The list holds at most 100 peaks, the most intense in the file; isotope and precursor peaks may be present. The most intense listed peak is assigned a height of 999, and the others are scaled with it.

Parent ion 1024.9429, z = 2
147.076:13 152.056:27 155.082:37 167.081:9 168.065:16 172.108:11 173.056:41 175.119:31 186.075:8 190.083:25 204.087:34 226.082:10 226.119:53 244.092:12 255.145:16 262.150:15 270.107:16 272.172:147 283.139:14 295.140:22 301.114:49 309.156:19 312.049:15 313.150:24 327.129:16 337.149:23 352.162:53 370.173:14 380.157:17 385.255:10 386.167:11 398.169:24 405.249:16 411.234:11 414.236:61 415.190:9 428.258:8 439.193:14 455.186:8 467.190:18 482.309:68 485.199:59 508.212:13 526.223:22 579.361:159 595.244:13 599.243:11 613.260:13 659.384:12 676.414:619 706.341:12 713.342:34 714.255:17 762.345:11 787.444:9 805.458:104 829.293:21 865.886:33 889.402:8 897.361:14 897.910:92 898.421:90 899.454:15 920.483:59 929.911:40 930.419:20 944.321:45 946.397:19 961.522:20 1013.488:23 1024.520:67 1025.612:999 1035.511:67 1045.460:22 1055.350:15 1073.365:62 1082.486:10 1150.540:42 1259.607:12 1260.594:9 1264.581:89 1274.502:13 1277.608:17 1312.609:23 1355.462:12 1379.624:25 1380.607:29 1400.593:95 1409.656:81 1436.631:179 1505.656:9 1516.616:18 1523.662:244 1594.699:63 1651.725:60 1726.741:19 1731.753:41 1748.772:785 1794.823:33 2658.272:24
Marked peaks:
  1748.772 y17+
  676.414 y6+
  1523.662 y14+
  1436.631 y13+
  579.361 y5+
  272.172 y2+
  805.458 y7+
  1264.581 y11+
  482.309 y4+
  1035.511 y9+
  1594.699 y15+
  1651.725 y16+
  920.483 y8+
  485.199 int(PGASGD)
  226.119 int(QP)
  301.114 b3+
  1150.540 y10+
  173.056 b2+
  1731.753 y17-NH3+
  929.911 y18-H2O++
  155.082 int(PG)
  865.886 y17-H2O++
  175.119 y1+
  313.150 int(PGAS)
  398.169 b4+
  526.223 b6+
  930.419 y18-H2O++ isotope
  380.157 b4-H2O+
  405.249 int(PPPL)
  255.145 y2-NH3+
  370.173 a4+
  283.139 int(QPG)
  613.260 b7+
  595.244 b7-H2O+
  508.212 b6-H2O+
  1355.462 b14-H2O+
  659.384 y6-NH3+
  244.092 int(DQ)
  385.255 y3+
  787.444 y7-H2O+
  1505.656 y14-H2O+
  455.186 b5+
Peptide: GDQPGASGDNDDDEPPPLPR
Probability correct: 0.99
Mods: none
Error: -0.3 ppm
Bonds covered: 17 of 19
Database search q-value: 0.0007
Protein: Membrane-associated progesterone receptor component 1 (Pgrmc1, O55022)
Measured neutral mass: 2047.871 Da

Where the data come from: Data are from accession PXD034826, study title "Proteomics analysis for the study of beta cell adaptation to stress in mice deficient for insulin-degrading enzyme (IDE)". The sample under study is from Mus musculus. Protein cleavage by trypsin. Mass spectrometer used: timsTOF. Multiply charged fragments may be listed at their singly charged m/z, since the data were charge-deconvoluted.